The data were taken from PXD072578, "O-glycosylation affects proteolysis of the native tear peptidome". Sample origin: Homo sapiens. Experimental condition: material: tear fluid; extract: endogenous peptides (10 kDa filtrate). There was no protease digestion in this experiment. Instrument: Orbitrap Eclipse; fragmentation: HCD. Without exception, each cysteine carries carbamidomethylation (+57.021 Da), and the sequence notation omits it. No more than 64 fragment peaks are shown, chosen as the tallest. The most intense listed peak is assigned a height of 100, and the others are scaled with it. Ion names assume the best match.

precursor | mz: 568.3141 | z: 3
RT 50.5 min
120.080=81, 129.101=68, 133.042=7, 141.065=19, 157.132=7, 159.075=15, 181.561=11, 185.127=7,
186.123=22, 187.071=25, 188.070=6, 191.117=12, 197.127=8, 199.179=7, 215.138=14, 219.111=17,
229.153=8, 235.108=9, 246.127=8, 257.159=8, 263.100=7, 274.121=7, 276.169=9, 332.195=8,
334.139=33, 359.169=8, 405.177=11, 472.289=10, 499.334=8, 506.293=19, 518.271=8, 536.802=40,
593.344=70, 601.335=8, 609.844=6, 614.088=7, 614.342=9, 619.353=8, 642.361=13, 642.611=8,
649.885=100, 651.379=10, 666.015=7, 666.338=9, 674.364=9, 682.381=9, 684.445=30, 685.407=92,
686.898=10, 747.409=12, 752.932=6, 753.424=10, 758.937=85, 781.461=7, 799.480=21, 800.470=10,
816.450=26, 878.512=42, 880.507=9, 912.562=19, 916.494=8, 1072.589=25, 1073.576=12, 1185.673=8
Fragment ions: 215.138 (y2 +PV), 499.334 (y4 +RK), 684.445 (y6 +GK), 799.480 (y7 +D), 912.562 (y8 +L), 1072.589 (y9 +C), 536.802 (y9^2), 1185.673 (y10 +L), 593.344 (y10^2), 649.885 (y11^2 +L), 685.407 (y12^2 +A), 758.937 (y13^2 +F), 506.293 (y13^3), 816.450 (y14^2 +D), 187.071 (b2 +AD), 334.139 (b3 +F), 405.177 (b4 +A), 197.127 (y2-H2O), 781.461 (y7-H2O), 159.075 (a2), 157.132 (AL-CO internal), 185.127 (AL internal), 186.123 (GK internal), 191.117 (FA-CO internal), 219.111 (FA internal), 246.127 (LC-CO internal), 274.121 (LC internal), 332.195 (FAL internal), 120.080 (immonium F), 133.042 (immonium C(cam))
What it could be:
1. ADFALLCLDGKRKPV (very strong, 99%)
Calculated mass: 1701.9236 Da
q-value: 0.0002
Taxon: Homo sapiens